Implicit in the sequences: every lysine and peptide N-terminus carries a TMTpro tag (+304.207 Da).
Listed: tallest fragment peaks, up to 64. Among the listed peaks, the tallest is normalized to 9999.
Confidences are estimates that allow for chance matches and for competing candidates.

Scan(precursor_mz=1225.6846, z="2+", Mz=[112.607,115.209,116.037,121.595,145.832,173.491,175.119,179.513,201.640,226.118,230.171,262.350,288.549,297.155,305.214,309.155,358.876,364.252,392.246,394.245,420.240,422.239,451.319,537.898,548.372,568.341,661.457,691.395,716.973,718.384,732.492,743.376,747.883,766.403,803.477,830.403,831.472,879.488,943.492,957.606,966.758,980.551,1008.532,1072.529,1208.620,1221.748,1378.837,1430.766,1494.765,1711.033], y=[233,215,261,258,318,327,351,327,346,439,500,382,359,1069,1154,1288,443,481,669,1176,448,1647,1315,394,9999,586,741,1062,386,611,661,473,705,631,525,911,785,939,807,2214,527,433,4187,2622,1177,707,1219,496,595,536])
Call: SM(+15.99)FGSLEPPNIPQALPK [secure, 99%]
Elemental formula: C99[13C]14H182N22[15N]4O31S | Precursor mass error: +0.4 ppm | Intensity explained: 68% | Observed mass: 2449.355 Da | Order not fixed by the main ion series: M2-G4, P8-I11, P12-Q13
Identified fragments:
int(PQ): 226.118
int(PQA): 297.155
intact tag: 305.214
int(PPN): 309.155
a(1): 364.252
b(1): 392.246
int(PPNI): 422.239
y(1): 451.319
y(2): 548.372
y(3): 661.457
y(4): 732.492
b(4): 743.376
b(5)-CH4SO: 766.403
b(5): 830.403
b(6)-CH4SO: 879.488
b(6): 943.492
y(6): 957.606
b(7)-CH4SO: 1008.532
b(7): 1072.529
y(10): 1378.837

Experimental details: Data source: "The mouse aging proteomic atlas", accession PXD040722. The sample material stems from Mus musculus. Sample details: strain: C57BL/6J; genotype: wild type; mixed in run: ages 6, 15, 24 and 30 months. Digestion was done with trypsin. MS instrument: Orbitrap Fusion Lumos.